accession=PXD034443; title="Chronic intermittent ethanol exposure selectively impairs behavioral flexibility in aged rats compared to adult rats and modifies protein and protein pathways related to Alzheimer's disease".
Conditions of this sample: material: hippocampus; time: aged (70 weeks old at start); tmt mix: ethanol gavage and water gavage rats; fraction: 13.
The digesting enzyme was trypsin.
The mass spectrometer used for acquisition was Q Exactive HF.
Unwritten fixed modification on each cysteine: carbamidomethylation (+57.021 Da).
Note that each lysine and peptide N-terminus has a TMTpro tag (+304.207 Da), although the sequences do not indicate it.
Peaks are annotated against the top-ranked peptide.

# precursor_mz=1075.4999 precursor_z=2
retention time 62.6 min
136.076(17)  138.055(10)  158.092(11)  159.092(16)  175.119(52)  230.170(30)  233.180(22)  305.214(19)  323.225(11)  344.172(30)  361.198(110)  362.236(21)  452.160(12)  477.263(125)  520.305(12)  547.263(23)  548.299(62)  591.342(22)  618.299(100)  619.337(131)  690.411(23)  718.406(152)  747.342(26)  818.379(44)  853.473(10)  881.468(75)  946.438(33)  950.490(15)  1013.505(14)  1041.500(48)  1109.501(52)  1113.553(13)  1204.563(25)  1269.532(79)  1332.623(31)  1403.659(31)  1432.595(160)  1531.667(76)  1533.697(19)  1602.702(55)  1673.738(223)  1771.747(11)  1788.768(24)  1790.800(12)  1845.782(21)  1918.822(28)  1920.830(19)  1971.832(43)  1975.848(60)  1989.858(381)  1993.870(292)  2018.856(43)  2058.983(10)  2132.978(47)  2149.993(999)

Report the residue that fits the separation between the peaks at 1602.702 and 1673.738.
The peaks are 71.036 apart, matching alanine (A) with residue mass 71.037.

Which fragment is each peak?
| m/z | ion |
|---|---|
| 175.119 | y1 |
| 361.198 | y2 |
| 547.263 | y4 |
| 618.299 | y5 |
| 747.342 | y6 |
| 818.379 | y7 |
| 946.438 | y8 |
| 1109.501 | y9 |
| 1269.532 | y10 |
| 1432.595 | y11 |
| 1531.667 | y12 |
| 1602.702 | y13 |
| 1673.738 | y14 |
| 1788.768 | y15 |
| 362.236 | b1 |
| 477.263 | b2 |
| 548.299 | b3 |
| 619.337 | b4 |
| 718.406 | b5 |
| 881.468 | b6 |
| 1041.500 | b7 |
| 1204.563 | b8 |
| 1332.623 | b9 |
| 1403.659 | b10 |
| 158.092 | y1-NH3 |
| 344.172 | y2-NH3 |
| 1771.747 | y15-NH3 |
| 520.305 | a3 |
| 591.342 | a4 |
| 690.411 | a5 |
| 853.473 | a6 |
| 1013.505 | a7 |
| 2149.993 | parent |
| 452.160 | internal-CYQ |
| 136.076 | imm Y |
| 159.092 | imm W |
| 305.214 | intact tag |

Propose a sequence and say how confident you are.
{"GDAAVYCYQAEAGEWR": "99%"}

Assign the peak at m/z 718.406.
The peak at m/z 718.406 belongs to b5, i.e. the first 5 residues (GDAAV), charge 1+.